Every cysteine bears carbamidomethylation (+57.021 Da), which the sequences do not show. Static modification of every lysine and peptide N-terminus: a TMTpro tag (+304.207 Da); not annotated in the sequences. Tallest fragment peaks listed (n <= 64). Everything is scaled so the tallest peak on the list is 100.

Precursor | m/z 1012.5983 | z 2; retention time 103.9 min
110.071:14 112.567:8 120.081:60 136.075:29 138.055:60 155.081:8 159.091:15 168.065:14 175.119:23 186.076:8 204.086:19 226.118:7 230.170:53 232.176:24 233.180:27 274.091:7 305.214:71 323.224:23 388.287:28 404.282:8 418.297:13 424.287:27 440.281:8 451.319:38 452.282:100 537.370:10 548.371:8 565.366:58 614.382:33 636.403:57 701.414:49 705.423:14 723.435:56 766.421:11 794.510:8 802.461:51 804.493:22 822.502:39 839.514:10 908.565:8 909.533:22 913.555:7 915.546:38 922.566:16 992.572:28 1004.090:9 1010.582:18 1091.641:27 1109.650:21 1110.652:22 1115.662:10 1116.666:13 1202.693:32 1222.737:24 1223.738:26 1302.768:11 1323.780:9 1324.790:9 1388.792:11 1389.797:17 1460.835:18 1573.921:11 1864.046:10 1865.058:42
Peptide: FLASVSTVLTSKY
Match probability: 99%
Theoretical neutral mass: 2023.1851 Da | Share of listed intensity explained: 65% | Bond coverage: 11 of 12 | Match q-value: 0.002 | Protein match: Hemoglobin subunit alpha (HBA1, P69905) | Observed mass: 2023.182 Da | Peptide ends: one end was not made by the enzyme | Stretches of unproven order: K12-Y13
Peak labels: y2 at 614.382, y3 at 701.414, y4 at 802.461, y5 at 915.546, y7 at 1115.662, y8 at 1202.693, y10 at 1388.792, b1 at 452.282, b2 at 565.366, b3 at 636.403, b4 at 723.435, b5 at 822.502, b6 at 909.533, b7 at 1010.582, b8 at 1109.650, b9 at 1222.737, b10 at 1323.780, b4-H2O at 705.423, b5-H2O at 804.493, b7-H2O at 992.572, b8-H2O at 1091.641, b12-NH3 2+ at 913.555, a1 at 424.287, a2 at 537.370, a5 at 794.510, p-NH3 2+ at 1004.090, imm. F at 120.081, imm. Y at 136.075, intact tag at 305.214, b8 isotope at 1110.652, y7 isotope at 1116.666, b9 isotope at 1223.738, b10 isotope at 1324.790, y10 isotope at 1389.797

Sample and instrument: Source species: Homo sapiens. Protease: trypsin. Instrument = Orbitrap Exploris 480; fragmentation = HCD.